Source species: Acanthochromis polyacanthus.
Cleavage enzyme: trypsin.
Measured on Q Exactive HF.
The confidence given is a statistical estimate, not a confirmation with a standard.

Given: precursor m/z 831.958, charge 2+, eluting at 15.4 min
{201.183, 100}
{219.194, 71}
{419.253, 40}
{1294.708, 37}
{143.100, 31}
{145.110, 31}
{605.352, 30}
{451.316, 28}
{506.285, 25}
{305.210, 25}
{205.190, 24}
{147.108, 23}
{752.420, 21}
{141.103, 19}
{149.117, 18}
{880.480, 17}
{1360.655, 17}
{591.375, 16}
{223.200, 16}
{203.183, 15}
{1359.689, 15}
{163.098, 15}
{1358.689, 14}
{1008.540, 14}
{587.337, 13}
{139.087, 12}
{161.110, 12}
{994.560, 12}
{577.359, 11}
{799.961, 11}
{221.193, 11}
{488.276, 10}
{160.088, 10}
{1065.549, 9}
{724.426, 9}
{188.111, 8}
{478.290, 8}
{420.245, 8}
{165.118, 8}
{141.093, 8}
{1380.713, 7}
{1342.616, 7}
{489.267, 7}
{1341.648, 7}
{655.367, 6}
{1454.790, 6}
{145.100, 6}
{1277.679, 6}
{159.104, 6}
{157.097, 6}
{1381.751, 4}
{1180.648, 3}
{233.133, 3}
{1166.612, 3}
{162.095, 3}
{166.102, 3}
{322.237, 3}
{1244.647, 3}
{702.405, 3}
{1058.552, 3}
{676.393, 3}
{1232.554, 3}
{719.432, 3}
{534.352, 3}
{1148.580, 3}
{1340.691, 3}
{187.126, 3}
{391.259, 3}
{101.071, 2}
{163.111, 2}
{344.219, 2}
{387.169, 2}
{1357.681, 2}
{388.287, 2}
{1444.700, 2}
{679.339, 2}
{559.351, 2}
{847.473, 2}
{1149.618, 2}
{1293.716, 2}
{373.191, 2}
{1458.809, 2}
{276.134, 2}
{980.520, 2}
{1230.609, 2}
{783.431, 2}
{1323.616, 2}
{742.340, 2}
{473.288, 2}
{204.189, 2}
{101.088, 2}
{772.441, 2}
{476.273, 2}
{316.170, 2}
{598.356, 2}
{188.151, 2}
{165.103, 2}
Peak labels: y1 +K[+304.2054] = 451.316 | y2 +M[+15.9949] = 598.356 | y3 +G = 655.367 | y4 +Q = 783.431 | y6 +FQ = 1058.552 | y8 +SV = 1244.647 | b1 +[+304.2054]-N = 419.253 | b2 +S = 506.285 | b3 +V = 605.352 | b4 +F = 752.420 | b5 +Q = 880.480 | b6 +Q = 1008.540 | b7 +G = 1065.549 | y2-CH4SO = 534.352 | y3-CH4SO = 591.375 | y4-CH4SO = 719.432 | y6-CH4SO = 994.560 | y8-CH4SO = 1180.648 | b2-H2O = 488.276 | b3-H2O = 587.337 | a1 = 391.259 | a2 = 478.290 | a3 = 577.359 | a4 = 724.426 | immonium Q = 101.071 | cleaved tag = 305.210
Top hit: [+304.2054]-NSVFQQGM[+15.9949]K[+304.2054] (confidence 0.99)
PTMs: an iTRAQ 8-plex tag on the N-terminus, oxidation on M8 and an iTRAQ 8-plex tag on K9; Calculated mass: 1661.9021 Da; Explained intensity: 32%; Cleavages seen: 8 of 8; Order not shown by the fragments: none